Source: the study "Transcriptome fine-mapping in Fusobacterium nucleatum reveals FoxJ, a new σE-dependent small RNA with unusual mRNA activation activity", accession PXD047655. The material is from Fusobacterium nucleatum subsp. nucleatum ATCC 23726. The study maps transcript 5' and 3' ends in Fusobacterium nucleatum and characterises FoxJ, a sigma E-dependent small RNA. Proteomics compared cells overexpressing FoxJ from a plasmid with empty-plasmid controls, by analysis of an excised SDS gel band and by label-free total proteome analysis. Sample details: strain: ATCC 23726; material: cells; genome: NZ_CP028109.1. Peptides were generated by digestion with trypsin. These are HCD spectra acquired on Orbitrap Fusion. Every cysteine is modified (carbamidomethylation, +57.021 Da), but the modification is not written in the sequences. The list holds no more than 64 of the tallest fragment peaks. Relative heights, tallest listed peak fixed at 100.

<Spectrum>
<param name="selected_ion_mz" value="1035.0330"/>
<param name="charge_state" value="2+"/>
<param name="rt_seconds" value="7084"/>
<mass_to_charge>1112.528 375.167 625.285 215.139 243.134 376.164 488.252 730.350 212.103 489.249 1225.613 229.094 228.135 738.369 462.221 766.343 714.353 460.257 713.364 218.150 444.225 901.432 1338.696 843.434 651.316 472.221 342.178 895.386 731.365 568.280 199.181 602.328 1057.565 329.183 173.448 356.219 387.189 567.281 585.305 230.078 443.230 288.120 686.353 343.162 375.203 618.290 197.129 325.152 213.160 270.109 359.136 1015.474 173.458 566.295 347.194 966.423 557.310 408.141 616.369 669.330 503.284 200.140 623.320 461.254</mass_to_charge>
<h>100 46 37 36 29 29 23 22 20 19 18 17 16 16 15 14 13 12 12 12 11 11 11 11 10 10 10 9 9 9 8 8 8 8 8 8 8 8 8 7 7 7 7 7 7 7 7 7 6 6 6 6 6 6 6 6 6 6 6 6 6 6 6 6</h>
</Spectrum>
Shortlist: {"EIINNFLIPNYIYDEAK": 0.50, "EILNNFLIPNYIYDEAK": 0.50}
Leucine and isoleucine cannot be told apart here.
Measured neutral mass: 2068.051 Da
Ion assignments for the leading candidate: 200.140 = y2-H2O; 212.103 = PN internal; 215.139 = a2; 218.150 = y2; 228.135 = IN internal; 229.094 = NN internal; 243.134 = b2; 329.183 = y3-H2O; 342.178 = INN internal; 347.194 = y3; 356.219 = b3; 375.167 = PNY internal; 375.203 = NFL internal; 376.164 = NNF internal; 408.141 = YDE internal; 462.221 = y4; 488.252 = IPNY internal; 489.249 = INNF internal; 566.295 = b5-H2O; 567.281 = b5-NH3; 625.285 = y5; 651.316 = PNYIY internal; 713.364 = b6-H2O; 714.353 = b6-NH3; 738.369 = y6; 766.343 = PNYIYD internal; 901.432 = y7; 1015.474 = y8; 1112.528 = y9; 1225.613 = y10; 1338.696 = y11